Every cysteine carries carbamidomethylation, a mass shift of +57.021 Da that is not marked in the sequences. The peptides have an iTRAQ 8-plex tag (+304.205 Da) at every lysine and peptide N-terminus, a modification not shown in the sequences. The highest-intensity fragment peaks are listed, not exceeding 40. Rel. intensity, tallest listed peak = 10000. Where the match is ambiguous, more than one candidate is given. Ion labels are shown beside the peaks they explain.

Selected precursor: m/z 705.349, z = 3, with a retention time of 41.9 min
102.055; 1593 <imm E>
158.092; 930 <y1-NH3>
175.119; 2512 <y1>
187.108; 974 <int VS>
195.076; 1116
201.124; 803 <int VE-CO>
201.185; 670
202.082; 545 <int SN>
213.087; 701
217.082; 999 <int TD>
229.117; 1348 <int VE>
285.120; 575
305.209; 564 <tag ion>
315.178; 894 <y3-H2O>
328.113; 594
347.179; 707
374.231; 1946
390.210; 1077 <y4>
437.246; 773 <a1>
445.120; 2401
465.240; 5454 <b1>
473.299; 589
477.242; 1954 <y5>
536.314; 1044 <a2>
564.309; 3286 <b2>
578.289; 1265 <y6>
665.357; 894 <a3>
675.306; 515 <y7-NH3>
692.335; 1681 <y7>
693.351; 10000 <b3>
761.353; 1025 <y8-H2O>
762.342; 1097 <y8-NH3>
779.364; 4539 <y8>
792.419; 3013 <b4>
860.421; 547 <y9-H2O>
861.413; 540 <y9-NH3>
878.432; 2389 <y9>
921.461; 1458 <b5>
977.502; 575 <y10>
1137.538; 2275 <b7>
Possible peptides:
- CVEVETDVVSNTSGSAR (confidence 99%)
Elemental formula: C78[13C]7H144N25[15N]O34S | Calculated monoisotopic mass: 2113.0264 Da | Bonds covered: 13 of 16 | Protein match: Ribosomal RNA-processing protein 42 (Exosc7, A0ABK0M8G9) | Observed mass: 2113.025 Da

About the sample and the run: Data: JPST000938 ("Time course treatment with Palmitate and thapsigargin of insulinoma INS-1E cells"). Material from Rattus rattus was analysed. Conditions of this sample: material: INS-1E insulinoma cells; strain: INS-1E. Peptides were produced with trypsin as the protease. Instrument: LTQ Orbitrap Velos, HCD.